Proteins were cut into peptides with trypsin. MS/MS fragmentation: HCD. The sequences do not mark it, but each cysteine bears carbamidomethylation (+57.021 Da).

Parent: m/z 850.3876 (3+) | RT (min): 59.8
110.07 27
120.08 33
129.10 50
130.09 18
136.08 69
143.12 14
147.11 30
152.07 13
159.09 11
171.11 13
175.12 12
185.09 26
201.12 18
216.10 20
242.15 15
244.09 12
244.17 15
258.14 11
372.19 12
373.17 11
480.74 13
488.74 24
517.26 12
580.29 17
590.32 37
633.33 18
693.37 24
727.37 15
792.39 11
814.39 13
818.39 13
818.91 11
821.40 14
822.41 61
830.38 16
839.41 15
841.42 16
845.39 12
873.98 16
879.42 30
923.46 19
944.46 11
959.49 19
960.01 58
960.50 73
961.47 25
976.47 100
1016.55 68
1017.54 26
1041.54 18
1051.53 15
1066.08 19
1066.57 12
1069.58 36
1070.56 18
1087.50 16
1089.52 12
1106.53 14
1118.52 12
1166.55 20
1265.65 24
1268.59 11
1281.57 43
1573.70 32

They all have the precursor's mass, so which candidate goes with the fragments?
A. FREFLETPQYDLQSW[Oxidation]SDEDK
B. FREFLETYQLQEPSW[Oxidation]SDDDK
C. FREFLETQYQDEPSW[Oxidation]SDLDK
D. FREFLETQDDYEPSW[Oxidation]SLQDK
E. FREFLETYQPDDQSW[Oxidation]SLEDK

Answer: D
Count the b and y ions that match: 5 for A, 6 for B, 6 for C, 15 for D and 5 for E.

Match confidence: probable
Interpreted peaks: 120.08 -> immonium F, 129.10 -> y1-H2O, 130.09 -> y1-NH3, 136.08 -> immonium Y, 147.11 -> y1, 159.09 -> immonium W, 185.09 -> PS internal, 201.12 -> SL internal, 216.10 -> QD-CO internal, 242.15 -> LQ internal, 244.09 -> QD internal, 372.19 -> y3-H2O, 373.17 -> y3-NH3, 488.74 -> y8 2+, 517.26 -> b8-H2O 2+, 580.29 -> b4, 590.32 -> y5, 693.37 -> b5, 792.39 -> y6, 822.41 -> b6, 879.42 -> y7, 923.46 -> b7, 976.47 -> y8, 1051.53 -> b8, 1087.50 -> y9-H2O, 1166.55 -> b9, 1268.59 -> y10, 1281.57 -> b10, 1573.70 -> b12